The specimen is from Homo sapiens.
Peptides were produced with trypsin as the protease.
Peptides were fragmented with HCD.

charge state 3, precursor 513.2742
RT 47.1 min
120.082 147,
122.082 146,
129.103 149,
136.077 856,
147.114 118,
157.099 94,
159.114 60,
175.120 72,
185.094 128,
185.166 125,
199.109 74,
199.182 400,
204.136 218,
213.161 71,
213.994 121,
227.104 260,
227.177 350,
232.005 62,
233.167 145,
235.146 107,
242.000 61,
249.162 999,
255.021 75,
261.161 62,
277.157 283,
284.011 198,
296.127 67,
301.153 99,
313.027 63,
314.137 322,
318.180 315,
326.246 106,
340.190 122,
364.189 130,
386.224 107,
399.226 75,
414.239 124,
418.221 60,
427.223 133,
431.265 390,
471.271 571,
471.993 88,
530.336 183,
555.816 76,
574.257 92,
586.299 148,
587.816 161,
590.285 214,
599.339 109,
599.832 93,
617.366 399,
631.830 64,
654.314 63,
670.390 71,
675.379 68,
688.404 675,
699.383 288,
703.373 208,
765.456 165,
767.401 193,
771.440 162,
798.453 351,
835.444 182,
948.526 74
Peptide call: YISPEIM[Oxidation]ASVLNGK
Estimated confidence: firm, 99%
Close rivals: none found
Mods: oxidation on M7 | Precursor mass error: +9.7 ppm | Matched intensity: 63% | Backbone bonds with an ion: 11 of 13 | Protein match: M-phase inducer phosphatase 1 (CDC25A, P30304) | Protein's organism: Homo sapiens | Measured neutral mass: 1536.801 Da | Residues whose order the peaks leave open: Y1-I2, P4-E5
Annotation: y1-18 129.103 | imm(Y) 136.077 | y1 147.114 | int(SP-28) 157.099 | int(SP) 185.094 | int(VL-28) 185.166 | int(PE-28) 199.109 | y2 204.136 | int(VL) 213.161 | int(PE) 227.104 | a2 249.162 | b2 277.157 | int(SPE-18) 296.127 | y3-17 301.153 | int(SPE) 314.137 | y3 318.180 | int(PEI) 340.190 | b3 364.189 | y8-64^2 386.224 | y4-17 414.239 | y8^2 418.221 | int(ISPE) 427.223 | y4 431.265 | y5 530.336 | y11-64^2 555.816 | y11^2 587.816 | b5 590.285 | y6 617.366 | y7-18 670.390 | a6 675.379 | y7 688.404 | b6 703.373 | y8-64 771.440 | y8 835.444 | y9 948.526